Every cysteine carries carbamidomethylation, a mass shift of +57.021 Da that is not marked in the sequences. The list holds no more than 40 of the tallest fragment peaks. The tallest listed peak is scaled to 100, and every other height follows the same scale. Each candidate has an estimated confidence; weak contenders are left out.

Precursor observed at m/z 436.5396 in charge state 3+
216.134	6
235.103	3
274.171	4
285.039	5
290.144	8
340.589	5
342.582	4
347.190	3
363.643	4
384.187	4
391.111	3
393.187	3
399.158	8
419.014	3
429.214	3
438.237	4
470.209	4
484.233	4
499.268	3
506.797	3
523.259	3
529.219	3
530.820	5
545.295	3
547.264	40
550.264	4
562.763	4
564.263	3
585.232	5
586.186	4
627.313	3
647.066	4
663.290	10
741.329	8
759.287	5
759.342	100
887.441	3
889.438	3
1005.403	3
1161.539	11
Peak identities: 290.14 -> y2 +DR; 547.26 -> y4 +WA; 759.34 -> y6 +PD; 887.44 -> y7 +K; 523.26 -> y9++ +AS; 741.33 -> y6-H2O; 216.13 -> int(SK); 470.21 -> int(PDWA); 585.23 -> int(PDWAD)
Candidates:
#1 FDASKPDWADR (high, 99%)
Mass error: +2.1 ppm | Share of listed intensity explained: 58% | Bonds covered: 5 of 10 | Taxon: Caulobacter vibrioides | Measured neutral mass: 1306.597 Da

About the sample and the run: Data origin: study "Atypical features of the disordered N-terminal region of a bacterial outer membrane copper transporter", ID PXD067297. Species of origin: Caulobacter vibrioides NA1000. Digestion of the proteins employed trypsin. MS used: timsTOF Pro.